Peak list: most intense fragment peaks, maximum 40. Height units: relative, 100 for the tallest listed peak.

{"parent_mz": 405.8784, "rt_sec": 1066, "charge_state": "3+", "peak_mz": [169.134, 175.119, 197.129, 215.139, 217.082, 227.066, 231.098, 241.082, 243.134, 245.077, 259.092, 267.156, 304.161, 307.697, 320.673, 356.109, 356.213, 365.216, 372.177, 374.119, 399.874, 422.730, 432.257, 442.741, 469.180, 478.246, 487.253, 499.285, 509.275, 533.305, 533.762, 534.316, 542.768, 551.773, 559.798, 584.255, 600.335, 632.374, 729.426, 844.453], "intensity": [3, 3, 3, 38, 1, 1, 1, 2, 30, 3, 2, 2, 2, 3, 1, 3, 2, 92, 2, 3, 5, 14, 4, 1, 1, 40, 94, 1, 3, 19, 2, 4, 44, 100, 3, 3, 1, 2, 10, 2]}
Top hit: LEEDPVTKER
Match probability: 99%
Elemental formula: C51H86N14O20; Calculated monoisotopic mass: 1214.6143 Da; Precursor error: -0.7 ppm; Backbone bonds with an ion: 9 of 9; Stretches of unproven order: none
Annotation:
169.134  int. PV-CO
175.119  y1
197.129  int. PV
215.139  a2
217.082  int. ED-CO
227.066  int. ED-H2O
231.098  int. EE-CO
241.082  int. EE-H2O
243.134  b2
245.077  int. ED
259.092  int. EE
267.156  y4^2+
304.161  y2
356.109  int. EED-H2O
356.213  y6-H2O^2+
365.216  y6^2+
372.177  b3
374.119  int. EED
399.874  parent-H2O^3+
422.730  y7^2+
432.257  y3
478.246  y8-H2O^2+
487.253  y8^2+
533.305  y4
542.768  y9-H2O^2+
551.773  y9^2+
584.255  b5
632.374  y5
729.426  y6
844.453  y7

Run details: The sample: run type: standard. Tandem mass spectra were obtained by HCD. Origin: chemical peptide synthesis.